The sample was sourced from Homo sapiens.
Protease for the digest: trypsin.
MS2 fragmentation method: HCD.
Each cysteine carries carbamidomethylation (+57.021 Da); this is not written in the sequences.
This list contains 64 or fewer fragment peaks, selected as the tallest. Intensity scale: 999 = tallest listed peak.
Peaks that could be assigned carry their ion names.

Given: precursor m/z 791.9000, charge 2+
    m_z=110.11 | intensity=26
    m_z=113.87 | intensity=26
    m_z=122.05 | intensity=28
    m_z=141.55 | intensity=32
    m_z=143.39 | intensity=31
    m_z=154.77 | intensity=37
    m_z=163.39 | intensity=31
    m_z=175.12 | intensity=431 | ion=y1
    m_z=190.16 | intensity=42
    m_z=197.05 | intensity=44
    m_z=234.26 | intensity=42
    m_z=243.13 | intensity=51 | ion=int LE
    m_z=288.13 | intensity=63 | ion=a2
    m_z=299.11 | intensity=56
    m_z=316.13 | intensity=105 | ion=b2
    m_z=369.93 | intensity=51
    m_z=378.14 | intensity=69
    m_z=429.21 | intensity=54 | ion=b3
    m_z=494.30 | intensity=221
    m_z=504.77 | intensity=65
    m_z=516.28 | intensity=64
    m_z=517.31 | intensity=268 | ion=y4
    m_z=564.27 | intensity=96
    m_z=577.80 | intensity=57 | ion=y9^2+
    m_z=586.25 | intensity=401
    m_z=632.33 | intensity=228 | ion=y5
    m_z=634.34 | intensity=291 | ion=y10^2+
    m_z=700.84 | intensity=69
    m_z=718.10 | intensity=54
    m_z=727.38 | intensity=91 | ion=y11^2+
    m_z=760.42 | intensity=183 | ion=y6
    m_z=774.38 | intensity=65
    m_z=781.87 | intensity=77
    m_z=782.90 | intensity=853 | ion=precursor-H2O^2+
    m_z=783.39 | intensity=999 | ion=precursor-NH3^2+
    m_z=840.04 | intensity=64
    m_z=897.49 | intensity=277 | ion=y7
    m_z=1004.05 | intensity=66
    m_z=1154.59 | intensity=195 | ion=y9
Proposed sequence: EWLEQHKDKVDR
How sure: very strong
PTMs: none
Chemical formula: C69H107N21O22
Bonds covered: 8 of 11
From protein: ADP-ribose glycohydrolase MACROD1 (MACROD1, Q9BQ69)
Observed mass: 1581.785 Da
Order not shown by the fragments: E4-Q5, K9-D11